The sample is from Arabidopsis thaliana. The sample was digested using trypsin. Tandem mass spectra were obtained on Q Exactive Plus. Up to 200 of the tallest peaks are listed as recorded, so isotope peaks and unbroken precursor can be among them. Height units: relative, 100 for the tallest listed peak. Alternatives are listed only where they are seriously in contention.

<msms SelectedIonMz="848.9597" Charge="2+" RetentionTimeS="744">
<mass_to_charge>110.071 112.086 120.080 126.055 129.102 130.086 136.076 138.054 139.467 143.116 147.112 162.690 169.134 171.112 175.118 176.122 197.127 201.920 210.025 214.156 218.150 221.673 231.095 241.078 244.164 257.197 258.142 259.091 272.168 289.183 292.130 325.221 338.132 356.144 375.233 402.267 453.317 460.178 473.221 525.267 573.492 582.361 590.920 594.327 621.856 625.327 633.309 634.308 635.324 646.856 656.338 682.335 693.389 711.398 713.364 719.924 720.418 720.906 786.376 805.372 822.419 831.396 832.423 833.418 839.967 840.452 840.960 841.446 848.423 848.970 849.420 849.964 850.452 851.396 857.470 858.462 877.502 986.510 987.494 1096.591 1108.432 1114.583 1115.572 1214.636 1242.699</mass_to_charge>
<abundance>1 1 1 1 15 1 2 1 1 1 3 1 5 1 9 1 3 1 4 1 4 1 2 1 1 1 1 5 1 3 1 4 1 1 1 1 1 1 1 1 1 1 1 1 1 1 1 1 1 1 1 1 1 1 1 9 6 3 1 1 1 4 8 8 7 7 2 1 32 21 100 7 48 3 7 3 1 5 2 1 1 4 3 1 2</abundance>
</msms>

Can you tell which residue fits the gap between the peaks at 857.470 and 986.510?
Measured gap 129.040 versus residue mass 129.043: a match to glutamate (E).

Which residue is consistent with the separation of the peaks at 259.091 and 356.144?
Subtraction gives 97.053, which matches the residue mass of proline (P) (97.053).

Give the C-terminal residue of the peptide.
Lysine (K).

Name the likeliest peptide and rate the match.
EEPVKKEPETQLAAK (prob. 0.99)

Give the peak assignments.
129.10 y1-H2O, 130.09 y1-NH3, 147.11 y1, 218.15 y2, 231.10 a2, 241.08 b2-H2O, 259.09 b2, 289.18 y3, 325.22 int. PVK, 338.13 b3-H2O, 356.14 b3, 402.27 y4, 453.32 int. PVKK, 525.27 b9-NH3++, 582.36 int. PVKKE, 621.86 y11++, 693.39 b6-H2O, 711.40 b6, 719.92 y13++, 822.42 b7-H2O, 840.45 b7, 857.47 y8, 986.51 y9, 1096.59 y10-H2O, 1242.70 y11